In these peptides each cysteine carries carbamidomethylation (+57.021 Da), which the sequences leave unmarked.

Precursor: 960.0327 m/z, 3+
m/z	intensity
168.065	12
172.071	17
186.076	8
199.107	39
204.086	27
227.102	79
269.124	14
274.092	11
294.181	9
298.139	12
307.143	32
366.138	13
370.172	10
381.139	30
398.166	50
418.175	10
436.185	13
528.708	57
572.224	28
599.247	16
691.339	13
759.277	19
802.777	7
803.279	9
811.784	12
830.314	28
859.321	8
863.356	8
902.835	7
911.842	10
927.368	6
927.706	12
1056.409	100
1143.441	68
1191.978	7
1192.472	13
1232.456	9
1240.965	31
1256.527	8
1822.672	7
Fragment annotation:
b2	172.071
internal PE-CO	199.107
internal PE	227.102
b3	269.124
internal PPV	294.181
internal PEA	298.139
y2	307.143
a4	370.172
b4-NH3	381.139
b4	398.166
y3-H2O	418.175
y3	436.185
y8 2+	528.708
y9 2+	572.224
y4	599.247
b7	691.339
y5	759.277
y6	830.314
parent-H3PO4 3+	927.368
parent-H3PO4 3+ M+1	927.706
y8	1056.409
y9	1143.441
y21-H3PO4 2+	1191.978
y21-H3PO4 2+ M+1	1192.472
y21-NH3 2+	1232.456
y21 2+	1240.965
y10	1256.527
b17	1822.672
Match: GNPEPPVS[+79.9663]GEM[+15.9949]DDNSLSPEACYECK
ID confidence: 0.50
Close rivals: GNPEPPVSGEM[+15.9949]DDNS[+79.9663]LSPEACYECK - 0.30; other - 0.20
Too few site-determining ions to place the modification firmly.
Measured neutral mass: 2877.076 Da

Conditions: The protein sample was treated with trypsin for digestion. Fragmentation = HCD.